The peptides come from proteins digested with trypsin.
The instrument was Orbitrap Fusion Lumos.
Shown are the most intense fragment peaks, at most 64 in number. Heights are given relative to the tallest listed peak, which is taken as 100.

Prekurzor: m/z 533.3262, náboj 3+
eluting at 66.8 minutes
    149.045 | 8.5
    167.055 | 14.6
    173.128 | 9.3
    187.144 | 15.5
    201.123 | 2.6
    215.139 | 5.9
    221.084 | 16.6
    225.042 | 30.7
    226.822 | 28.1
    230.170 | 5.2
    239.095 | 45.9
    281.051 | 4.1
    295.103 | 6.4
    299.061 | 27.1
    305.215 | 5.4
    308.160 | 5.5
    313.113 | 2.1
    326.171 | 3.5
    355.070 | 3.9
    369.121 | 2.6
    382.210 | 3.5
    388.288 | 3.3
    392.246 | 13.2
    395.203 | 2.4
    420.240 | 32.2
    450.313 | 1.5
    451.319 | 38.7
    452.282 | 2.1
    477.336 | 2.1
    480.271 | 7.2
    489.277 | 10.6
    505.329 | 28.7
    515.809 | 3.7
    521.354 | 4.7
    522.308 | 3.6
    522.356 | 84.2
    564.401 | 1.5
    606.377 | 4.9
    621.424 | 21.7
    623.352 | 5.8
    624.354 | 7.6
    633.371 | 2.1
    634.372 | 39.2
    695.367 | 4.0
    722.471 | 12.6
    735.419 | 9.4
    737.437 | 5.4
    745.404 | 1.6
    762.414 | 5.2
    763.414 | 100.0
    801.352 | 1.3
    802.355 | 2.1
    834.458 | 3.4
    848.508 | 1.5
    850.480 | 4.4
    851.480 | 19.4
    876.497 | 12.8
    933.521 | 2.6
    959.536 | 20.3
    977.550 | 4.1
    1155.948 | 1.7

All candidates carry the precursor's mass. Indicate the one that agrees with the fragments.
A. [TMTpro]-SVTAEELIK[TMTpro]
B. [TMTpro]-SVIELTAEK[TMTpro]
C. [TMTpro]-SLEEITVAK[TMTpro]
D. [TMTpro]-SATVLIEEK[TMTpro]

C. Match counts for b and y ions: 3 for A, 2 for B, 10 for C and 2 for D.

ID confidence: confident, 99%
Identified fragments:
| m/z | ion |
|---|---|
| 173.13 | internal TV-CO |
| 187.14 | internal IT-CO |
| 201.12 | internal TV |
| 215.14 | internal IT |
| 305.22 | intact tag |
| 392.25 | b1 |
| 451.32 | y1 |
| 477.34 | a2 |
| 505.33 | b2 |
| 522.36 | y2 |
| 606.38 | a3 |
| 621.42 | y3 |
| 634.37 | b3 |
| 722.47 | y4 |
| 735.42 | a4 |
| 745.40 | b4-H2O |
| 763.41 | b4 |
| 848.51 | a5 |
| 876.50 | b5 |
| 959.54 | b6-H2O |
| 977.55 | b6 |